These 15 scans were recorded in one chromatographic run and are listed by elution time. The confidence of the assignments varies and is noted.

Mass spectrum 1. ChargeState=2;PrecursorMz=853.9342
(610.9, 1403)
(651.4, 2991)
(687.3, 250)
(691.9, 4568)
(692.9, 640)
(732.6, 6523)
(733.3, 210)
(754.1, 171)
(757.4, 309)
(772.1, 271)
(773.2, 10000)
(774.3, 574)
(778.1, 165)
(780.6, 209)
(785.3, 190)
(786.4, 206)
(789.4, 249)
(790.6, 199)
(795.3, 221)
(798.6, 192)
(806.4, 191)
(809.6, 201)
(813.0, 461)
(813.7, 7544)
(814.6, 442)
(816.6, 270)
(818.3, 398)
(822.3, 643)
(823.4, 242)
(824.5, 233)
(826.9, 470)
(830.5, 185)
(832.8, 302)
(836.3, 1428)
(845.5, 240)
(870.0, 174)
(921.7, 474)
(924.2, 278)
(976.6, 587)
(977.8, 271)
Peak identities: -
Leading candidate: no confident match

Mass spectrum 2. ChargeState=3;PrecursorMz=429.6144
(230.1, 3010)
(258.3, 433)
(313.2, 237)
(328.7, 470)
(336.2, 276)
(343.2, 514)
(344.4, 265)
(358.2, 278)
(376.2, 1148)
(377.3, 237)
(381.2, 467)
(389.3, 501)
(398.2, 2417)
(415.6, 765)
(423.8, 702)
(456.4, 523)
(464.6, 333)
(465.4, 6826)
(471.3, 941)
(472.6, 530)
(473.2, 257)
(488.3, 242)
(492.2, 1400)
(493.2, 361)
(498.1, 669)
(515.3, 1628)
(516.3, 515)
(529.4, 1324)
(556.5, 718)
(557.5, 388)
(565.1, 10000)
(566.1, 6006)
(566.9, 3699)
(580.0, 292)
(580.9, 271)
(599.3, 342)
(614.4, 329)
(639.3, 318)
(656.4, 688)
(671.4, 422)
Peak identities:
mz,ion
376.2,y1
230.1,y4+++
343.2,b1
471.3,b2
599.3,b3
656.4,b4
456.4,b6++
515.3,y2-NH3
377.3,y1 13C
516.3,y2-NH3 13C
Leading candidate: (tmt)-LQQGVRK(tmt), favoured, 80%; else anything else, outside chance, 20%

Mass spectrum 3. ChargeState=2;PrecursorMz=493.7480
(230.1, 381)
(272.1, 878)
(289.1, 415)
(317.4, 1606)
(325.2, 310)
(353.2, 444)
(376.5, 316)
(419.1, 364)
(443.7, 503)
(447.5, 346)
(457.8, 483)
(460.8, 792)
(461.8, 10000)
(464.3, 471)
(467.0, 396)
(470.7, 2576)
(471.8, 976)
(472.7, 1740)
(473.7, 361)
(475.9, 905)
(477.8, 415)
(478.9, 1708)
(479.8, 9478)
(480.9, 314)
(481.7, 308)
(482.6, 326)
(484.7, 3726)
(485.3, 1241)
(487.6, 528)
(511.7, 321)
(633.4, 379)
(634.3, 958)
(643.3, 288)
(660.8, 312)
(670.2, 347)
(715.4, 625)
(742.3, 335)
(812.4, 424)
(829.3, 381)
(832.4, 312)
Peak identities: -
Leading candidate: no reliable match

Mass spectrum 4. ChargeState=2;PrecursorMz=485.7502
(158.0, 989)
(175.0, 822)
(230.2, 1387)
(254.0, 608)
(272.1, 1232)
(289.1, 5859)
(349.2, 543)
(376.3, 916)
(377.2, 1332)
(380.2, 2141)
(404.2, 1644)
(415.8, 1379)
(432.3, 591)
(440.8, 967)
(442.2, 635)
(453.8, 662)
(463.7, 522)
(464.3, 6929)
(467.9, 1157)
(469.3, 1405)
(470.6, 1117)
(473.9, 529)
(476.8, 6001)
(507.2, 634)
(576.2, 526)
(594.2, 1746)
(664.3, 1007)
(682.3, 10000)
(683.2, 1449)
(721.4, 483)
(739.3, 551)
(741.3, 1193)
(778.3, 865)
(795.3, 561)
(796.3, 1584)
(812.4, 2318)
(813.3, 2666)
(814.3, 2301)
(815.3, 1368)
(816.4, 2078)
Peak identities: -
Leading candidate: unassigned

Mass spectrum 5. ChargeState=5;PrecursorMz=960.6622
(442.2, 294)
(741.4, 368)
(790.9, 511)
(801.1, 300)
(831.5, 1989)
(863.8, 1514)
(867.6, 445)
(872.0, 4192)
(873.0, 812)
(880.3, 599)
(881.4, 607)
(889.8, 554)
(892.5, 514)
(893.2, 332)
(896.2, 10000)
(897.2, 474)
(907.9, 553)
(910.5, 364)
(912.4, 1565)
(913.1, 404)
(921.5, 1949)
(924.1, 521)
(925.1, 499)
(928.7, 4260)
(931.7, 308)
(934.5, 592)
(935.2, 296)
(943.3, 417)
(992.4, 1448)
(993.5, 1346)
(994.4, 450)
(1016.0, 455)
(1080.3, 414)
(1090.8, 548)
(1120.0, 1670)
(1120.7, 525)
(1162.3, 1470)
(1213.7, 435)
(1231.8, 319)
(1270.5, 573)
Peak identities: -
Leading candidate: unidentified

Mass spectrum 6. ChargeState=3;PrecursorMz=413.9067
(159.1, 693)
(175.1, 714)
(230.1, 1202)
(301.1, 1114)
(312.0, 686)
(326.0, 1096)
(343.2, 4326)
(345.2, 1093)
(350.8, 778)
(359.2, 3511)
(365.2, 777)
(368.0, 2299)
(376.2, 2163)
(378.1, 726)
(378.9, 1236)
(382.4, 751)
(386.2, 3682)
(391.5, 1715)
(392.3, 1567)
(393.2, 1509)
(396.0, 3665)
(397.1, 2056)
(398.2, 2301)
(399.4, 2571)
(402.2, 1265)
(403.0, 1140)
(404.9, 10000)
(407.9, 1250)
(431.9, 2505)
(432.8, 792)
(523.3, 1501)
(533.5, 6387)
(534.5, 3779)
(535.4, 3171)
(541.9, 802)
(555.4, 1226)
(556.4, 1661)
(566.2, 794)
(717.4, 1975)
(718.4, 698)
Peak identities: -
Leading candidate: no reliable match

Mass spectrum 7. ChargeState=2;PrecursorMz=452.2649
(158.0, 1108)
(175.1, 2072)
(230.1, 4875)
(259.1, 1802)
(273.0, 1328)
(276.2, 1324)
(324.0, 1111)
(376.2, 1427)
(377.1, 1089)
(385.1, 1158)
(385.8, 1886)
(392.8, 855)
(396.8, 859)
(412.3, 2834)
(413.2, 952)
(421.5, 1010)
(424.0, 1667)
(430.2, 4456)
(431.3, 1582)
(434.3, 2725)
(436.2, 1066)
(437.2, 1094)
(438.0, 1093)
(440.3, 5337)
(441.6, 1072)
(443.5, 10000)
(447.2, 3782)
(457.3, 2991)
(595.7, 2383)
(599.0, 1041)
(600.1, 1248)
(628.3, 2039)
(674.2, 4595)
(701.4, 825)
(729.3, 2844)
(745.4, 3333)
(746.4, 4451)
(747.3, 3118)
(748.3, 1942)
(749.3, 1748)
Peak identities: -
Leading candidate: not identified

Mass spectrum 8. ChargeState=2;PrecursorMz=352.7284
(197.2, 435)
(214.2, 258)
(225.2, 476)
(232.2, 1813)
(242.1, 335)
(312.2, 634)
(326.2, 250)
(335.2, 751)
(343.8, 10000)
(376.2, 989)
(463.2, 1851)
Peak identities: -
Leading candidate: unassigned

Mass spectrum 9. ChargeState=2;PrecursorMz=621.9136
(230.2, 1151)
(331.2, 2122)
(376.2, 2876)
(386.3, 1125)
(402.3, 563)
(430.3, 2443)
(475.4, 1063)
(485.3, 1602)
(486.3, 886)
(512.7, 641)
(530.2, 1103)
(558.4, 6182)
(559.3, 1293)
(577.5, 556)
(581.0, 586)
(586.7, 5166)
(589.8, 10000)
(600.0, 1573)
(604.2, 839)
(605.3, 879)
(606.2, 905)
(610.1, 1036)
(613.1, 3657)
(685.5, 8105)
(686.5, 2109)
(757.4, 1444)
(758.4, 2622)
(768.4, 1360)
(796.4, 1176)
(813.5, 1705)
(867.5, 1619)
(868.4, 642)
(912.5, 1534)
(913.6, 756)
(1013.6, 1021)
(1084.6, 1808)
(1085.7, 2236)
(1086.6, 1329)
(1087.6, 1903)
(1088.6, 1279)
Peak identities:
mz,ion
376.2,y1
475.4,y2
685.5,y4
813.5,y5
912.5,y6
331.2,b1
430.3,b2
558.4,b3
768.4,b5
867.5,b6
796.4,y5-NH3
402.3,a2
530.2,a3
613.1,precursor-H2O++
559.3,b3 13C
686.5,y4 13C
868.4,b6 13C
913.6,y6 13C
Leading candidate: (tmt)-TVQPLVK(tmt), probable, 85%; else anything else, outside chance, 15%
Monoisotopic mass: 1241.8113 Da
Precursor mass error: +1.1 ppm
Matched intensity: 50%
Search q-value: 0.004
From protein: Vitrin (Vit, Q8VHI5)
Location: 442-448
Residues whose order the peaks leave open: P4-L5

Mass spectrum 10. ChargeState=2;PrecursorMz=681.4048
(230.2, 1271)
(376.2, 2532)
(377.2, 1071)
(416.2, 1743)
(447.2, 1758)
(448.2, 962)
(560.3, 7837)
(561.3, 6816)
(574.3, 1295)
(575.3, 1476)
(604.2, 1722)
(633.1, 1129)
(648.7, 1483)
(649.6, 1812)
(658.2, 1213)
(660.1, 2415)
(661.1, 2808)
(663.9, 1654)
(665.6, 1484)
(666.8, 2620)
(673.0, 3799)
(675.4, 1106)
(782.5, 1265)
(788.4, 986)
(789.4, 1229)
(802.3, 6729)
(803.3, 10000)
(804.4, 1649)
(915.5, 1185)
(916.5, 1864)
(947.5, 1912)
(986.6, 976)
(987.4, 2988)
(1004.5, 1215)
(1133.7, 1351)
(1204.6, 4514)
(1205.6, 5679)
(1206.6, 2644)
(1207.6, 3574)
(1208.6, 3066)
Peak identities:
mz,ion
376.2,y1
447.2,y2
560.3,y3
675.4,y4
788.4,y5
416.2,b2
574.3,b4
802.3,b6
915.5,b7
986.6,b8
Leading candidate: (tmt)-GESALDLAK(tmt), probable, 90%
Monoisotopic mass: 1360.7968 Da
Precursor mass error: -1.3 ppm
Matched intensity: 25%
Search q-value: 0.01
From protein: Palmitoyltransferase ZDHHC17 (Zdhhc17, Q80TN5)
Location: 258-266
Residues whose order the peaks leave open: G1-E2, S3-A4

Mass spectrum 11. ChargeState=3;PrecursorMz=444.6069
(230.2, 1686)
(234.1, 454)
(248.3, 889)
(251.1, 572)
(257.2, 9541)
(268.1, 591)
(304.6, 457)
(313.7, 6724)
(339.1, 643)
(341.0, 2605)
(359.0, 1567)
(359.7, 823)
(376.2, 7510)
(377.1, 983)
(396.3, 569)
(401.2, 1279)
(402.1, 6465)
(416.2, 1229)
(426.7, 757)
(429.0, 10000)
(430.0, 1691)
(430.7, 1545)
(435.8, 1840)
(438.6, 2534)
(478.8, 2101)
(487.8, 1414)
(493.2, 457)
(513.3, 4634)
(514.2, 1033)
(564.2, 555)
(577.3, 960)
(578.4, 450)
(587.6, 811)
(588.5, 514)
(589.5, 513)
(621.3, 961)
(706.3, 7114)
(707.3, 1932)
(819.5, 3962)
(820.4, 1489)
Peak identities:
mz,ion
376.2,y1
513.3,y2
257.2,y2++
313.7,y3++
577.3,b3
706.3,b4
819.5,b5
478.8,b6++
493.2,y6-H2O++
401.2,b5-H2O++
402.1,a2
438.6,precursor-H2O+++
377.1,y1 13C
514.2,y2 13C
578.4,b3 13C
707.3,b4 13C
820.4,b5 13C
Leading candidate: (tmt)-VTFEIHK(tmt), favoured, 75%; else anything else, outside chance, 25%

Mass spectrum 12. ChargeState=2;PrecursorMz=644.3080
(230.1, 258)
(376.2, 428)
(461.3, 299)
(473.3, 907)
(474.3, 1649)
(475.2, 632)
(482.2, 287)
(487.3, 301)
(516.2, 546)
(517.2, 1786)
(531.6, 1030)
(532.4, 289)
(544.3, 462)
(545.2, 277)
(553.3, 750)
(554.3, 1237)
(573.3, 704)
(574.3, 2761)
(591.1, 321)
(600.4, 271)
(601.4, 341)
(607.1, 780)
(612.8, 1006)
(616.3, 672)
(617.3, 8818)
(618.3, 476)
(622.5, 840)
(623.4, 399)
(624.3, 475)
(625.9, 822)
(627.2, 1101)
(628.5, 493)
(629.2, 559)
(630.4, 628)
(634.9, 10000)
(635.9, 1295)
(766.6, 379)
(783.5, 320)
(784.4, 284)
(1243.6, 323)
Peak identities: -
Leading candidate: no confident match

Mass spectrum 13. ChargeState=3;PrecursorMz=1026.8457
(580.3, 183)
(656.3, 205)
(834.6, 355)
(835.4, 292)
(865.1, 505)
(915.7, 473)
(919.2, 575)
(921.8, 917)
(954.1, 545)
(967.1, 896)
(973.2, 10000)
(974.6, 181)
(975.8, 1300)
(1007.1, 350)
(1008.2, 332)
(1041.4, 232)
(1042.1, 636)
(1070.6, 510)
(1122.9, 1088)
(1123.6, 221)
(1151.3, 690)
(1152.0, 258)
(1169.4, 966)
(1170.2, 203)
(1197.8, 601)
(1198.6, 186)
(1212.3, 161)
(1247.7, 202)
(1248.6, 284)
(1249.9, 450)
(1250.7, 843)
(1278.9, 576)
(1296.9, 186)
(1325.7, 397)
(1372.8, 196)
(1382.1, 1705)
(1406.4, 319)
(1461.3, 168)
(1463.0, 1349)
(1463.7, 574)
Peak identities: -
Leading candidate: not identified

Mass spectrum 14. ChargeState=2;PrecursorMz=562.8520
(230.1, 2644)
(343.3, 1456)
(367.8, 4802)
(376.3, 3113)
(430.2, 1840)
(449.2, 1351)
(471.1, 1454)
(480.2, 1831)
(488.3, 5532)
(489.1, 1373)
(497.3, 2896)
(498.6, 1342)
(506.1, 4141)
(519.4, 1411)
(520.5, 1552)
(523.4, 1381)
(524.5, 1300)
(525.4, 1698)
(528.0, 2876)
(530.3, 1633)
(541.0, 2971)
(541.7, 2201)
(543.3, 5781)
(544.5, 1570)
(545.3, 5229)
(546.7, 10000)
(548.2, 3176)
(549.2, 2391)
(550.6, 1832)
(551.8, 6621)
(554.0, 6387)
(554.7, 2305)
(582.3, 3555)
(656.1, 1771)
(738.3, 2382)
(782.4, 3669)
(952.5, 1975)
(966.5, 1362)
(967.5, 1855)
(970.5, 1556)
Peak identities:
mz,ion
582.3,y5
782.4,y7
343.3,b1
430.2,b2
543.3,b3
525.4,b3-H2O
554.0,precursor-H2O++
544.5,b3 13C
Leading candidate: (tmt)-LSLPPNVR, outside chance, 35%; else anything else, favoured, 65%

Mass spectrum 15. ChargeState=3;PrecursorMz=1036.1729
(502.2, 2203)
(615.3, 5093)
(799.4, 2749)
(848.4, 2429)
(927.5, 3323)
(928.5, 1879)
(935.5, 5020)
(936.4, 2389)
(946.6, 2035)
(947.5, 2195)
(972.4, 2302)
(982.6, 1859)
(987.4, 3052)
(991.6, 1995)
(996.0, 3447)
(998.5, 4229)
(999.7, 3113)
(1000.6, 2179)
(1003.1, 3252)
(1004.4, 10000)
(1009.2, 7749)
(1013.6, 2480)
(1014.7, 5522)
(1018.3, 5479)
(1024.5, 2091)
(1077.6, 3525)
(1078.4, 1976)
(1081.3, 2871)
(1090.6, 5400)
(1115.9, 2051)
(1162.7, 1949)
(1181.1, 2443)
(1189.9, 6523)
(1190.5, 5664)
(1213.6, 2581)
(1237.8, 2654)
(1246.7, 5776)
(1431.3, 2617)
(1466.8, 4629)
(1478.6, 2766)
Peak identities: -
Leading candidate: unidentified

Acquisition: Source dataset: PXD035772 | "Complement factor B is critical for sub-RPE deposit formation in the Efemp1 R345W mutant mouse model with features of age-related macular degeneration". Sample from Mus musculus. The protease here was trypsin. MS/MS on Orbitrap Fusion Lumos, fragmentation by CID. Expect fragment mass errors of up to 0.5 m/z.